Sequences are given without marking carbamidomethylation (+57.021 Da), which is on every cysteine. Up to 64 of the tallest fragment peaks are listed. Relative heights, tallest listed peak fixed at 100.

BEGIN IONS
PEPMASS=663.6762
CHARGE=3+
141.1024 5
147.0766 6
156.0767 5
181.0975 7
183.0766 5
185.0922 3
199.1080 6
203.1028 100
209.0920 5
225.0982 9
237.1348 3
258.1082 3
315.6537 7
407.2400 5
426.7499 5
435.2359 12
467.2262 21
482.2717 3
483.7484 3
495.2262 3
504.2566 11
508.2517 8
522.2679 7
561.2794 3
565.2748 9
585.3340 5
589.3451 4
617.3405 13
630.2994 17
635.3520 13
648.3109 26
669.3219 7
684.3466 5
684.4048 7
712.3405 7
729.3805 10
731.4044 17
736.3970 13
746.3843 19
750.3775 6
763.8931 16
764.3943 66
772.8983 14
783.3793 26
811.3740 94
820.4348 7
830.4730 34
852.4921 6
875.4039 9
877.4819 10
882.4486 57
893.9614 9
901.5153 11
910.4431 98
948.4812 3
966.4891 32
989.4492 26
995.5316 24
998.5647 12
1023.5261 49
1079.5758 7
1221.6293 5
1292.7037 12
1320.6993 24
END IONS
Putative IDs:
* REQFSYVLPTVHSLEPS, probability 99%
Theoretical neutral mass: 1988.0003 Da
Precursor mass error: +3.2 ppm
Intensity explained: 69%
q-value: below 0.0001
Order not shown by the fragments: R1-F4, P9-T10, L14-E15, P16-S17
Peaks accounted for: [(181.0975, "PT-H2O internal"), (185.0922, "y2-H2O"), (199.1080, "PT internal"), (203.1028, "y2"), (225.0982, "HS internal"), (237.1348, "VH internal"), (258.1082, "EQ internal"), (315.6537, "b5-H2O²⁺"), (435.2359, "PTVH internal"), (467.2262, "HSLE internal"), (483.7484, "y9²⁺"), (522.2679, "PTVHS internal"), (561.2794, "b4"), (630.2994, "b5-H2O"), (635.3520, "PTVHSL internal"), (648.3109, "b5"), (669.3219, "y6"), (729.3805, "b12²⁺"), (750.3775, "y7-H2O"), (763.8931, "b13-H2O²⁺"), (772.8983, "b13²⁺"), (783.3793, "a6"), (811.3740, "b6"), (820.4348, "b14-H2O²⁺"), (882.4486, "a7"), (893.9614, "b15²⁺"), (910.4431, "b7"), (948.4812, "y9-H2O"), (966.4891, "y9"), (995.5316, "a8"), (1023.5261, "b8"), (1079.5758, "y10"), (1221.6293, "b10"), (1292.7037, "a11"), (1320.6993, "b11")]

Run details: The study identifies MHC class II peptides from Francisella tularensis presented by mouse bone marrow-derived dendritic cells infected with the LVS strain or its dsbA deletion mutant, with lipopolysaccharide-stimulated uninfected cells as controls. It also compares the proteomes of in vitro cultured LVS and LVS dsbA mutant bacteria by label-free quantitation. Data were acquired on peptides that had not been treated with a protease. Instrument | Q Exactive.